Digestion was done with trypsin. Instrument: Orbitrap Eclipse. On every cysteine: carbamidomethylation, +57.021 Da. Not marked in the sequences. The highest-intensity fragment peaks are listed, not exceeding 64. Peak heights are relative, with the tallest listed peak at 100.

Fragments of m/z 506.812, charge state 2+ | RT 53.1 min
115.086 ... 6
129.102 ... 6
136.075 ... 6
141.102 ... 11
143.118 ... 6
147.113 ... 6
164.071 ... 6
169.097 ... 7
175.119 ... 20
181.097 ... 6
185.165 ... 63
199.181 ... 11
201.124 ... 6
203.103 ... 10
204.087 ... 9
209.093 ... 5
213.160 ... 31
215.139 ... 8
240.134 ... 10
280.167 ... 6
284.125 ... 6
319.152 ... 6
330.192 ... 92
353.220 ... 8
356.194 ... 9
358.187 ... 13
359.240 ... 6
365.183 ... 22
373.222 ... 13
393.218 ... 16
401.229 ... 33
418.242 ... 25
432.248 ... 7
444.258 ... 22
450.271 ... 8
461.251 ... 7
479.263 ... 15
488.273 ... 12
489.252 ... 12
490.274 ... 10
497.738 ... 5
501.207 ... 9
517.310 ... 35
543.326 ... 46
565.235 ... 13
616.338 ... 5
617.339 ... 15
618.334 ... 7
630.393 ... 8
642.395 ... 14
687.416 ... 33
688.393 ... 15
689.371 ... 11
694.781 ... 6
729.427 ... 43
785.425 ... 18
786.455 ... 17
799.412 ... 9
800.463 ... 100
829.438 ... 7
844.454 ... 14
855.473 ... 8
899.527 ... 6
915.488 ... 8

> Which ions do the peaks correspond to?
- y(1), 175.119
- a(2), 185.165
- b(2), 213.160
- b(4)-18, 353.220
- y(3)-17, 356.194
- y(3), 373.222
- y(4), 444.258
- y(9)^2, 450.271
- y(5), 543.326
- y(6), 642.395
- y(7), 729.427
- y(8), 800.463
- y(9), 899.527

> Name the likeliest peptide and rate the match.
LVASVVAPTR
Conf.: high

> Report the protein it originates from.
Enoyl-CoA hydratase ChsH3 (chsH3, Q6MWW2), residues 263 to 272.

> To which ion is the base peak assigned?
That's y(8) at m/z 800.463, in other words the last 8 residues (ASVVAPTR), charge 1+.

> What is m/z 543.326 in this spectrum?
The signal at m/z 543.326 corresponds to y(5), namely the last 5 residues (VAPTR), charge 1+.

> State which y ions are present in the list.
y1, y3, y4, y5, y6, y7, y8 and y9.